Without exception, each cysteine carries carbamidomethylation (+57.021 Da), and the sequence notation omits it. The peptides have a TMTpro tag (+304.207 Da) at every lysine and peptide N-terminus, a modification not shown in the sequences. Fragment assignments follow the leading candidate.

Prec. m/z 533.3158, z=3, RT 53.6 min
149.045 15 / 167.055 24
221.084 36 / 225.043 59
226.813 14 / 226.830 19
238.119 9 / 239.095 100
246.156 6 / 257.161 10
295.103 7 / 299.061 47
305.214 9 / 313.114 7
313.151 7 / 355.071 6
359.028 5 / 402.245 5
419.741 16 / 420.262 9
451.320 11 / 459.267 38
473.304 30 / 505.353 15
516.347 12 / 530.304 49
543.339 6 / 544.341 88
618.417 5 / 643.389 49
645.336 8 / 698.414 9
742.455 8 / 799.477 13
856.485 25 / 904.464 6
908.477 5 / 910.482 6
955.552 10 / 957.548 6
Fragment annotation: y(2)-17 at 257.161, tag ion at 305.214, int PGTG at 313.151, y(4) at 402.245, y(5) at 459.267, b(2) at 473.304, a(3) at 516.347, y(6) at 530.304, b(3) at 544.341, y(7) at 643.389, b(5) at 698.414, y(8) at 742.455, p(2+) at 799.477, b(7) at 856.485, b(8) at 955.552, y(11) at 957.548
Interpretation: PAAPGTGVIAGGAVR (prob. 0.99)
Formula: C64[13C]7H121N19[15N]2O20 | Intensity explained: 45% | Bond coverage: 9 of 14 | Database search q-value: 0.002 | Source protein: Small ribosomal subunit protein uS5 (rpsE, Q6MJ29) | Position in protein: 99-113 | Species: Bdellovibrio bacteriovorus | Measured neutral mass: 1596.926 Da | Order not shown by the fragments: P1-A2, T6-G7, G12-R15

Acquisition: The peptides come from proteins digested with trypsin. Spectra were acquired on Orbitrap Fusion Lumos.